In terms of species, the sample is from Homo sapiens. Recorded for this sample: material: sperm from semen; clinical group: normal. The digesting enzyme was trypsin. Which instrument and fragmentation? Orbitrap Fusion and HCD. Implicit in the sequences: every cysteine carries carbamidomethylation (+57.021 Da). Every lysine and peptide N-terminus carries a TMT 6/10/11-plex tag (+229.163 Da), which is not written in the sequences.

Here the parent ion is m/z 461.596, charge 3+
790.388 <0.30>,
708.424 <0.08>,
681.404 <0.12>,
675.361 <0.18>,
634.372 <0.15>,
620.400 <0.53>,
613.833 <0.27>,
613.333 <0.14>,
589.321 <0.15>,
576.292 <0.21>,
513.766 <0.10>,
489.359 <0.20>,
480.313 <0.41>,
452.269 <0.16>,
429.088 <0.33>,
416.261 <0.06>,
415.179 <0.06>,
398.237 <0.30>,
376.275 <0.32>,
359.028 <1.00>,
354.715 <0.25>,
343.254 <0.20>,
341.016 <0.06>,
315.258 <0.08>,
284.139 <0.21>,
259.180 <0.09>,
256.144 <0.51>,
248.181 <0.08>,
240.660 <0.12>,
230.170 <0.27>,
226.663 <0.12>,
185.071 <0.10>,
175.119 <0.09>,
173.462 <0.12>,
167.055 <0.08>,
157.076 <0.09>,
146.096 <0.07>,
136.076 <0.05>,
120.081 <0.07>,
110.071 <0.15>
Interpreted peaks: 110.071 [Imm-H], 175.119 [y1+], 230.170 [tag ion], 240.660 [b2++], 315.258 [a1+], 343.254 [b1+], 354.715 [b4++], 416.261 [y3+], 480.313 [b2+], 576.292 [y4+], 675.361 [y5+], 708.424 [b4+], 790.388 [y6+]
Putative IDs:
- IHLDVCQLR: very high, 99%
Modified residues: only the fixed ones; Chemical formula: C57[13C]4H104N17[15N]O16S; Monoisotopic mass: 1381.7703 Da; Intensity explained: 31%; Cleavages seen: 7 of 8; Species: Homo sapiens; Observed mass: 1381.766 Da; Order not shown by the fragments: Q7-L8